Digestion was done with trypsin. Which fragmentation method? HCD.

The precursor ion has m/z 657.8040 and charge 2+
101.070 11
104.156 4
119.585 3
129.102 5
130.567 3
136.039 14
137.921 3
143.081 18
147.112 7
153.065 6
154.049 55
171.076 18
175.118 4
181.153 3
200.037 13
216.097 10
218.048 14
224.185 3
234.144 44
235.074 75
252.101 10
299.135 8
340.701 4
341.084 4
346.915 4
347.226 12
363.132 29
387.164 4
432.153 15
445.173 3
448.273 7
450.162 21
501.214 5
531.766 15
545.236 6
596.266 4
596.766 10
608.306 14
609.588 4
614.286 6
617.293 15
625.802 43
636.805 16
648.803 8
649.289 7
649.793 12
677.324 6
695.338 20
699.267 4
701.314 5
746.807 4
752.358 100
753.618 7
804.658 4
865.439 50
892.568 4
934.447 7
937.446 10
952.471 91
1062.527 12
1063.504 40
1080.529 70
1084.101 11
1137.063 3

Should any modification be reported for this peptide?
Yes, oxidation on M2 and carbamidomethylation on C8.

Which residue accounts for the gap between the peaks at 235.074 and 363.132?
Difference 128.058, in line with glutamine (Q) (residue mass 128.059).

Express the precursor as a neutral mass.
Taking the proton mass 1.00728 off the m/z and then multiplying by 2 gives 1313.593 Da.

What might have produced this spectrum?
  SM(+15.99)QSLGSC(+57.02)TISK (0.99)

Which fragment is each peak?
y1	147.112
y2	234.144
y3	347.226
y4	448.273
y5	608.306
y6	695.338
y7	752.358
y8	865.439
y9	952.471
y10	1080.529
y11 2+	614.286
b2	235.074
b3	363.132
b4	450.162
y1-H2O	129.102
y6-H2O	677.324
y10-H2O	1062.527
y10-NH3	1063.504
y10-H2O 2+	531.766
b2-CH4SO	171.076
b3-CH4SO	299.135
b4-H2O	432.153
b5-H2O	545.236
precursor-CH4SO 2+	625.802
precursor-H2O 2+	648.803
precursor-NH3 2+	649.289
internal QS	216.097
Imm-Q	101.070

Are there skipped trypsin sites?
Zero.

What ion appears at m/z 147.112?
The identity of the m/z 147.112 peak is y1: the last residue (K), charge 1+.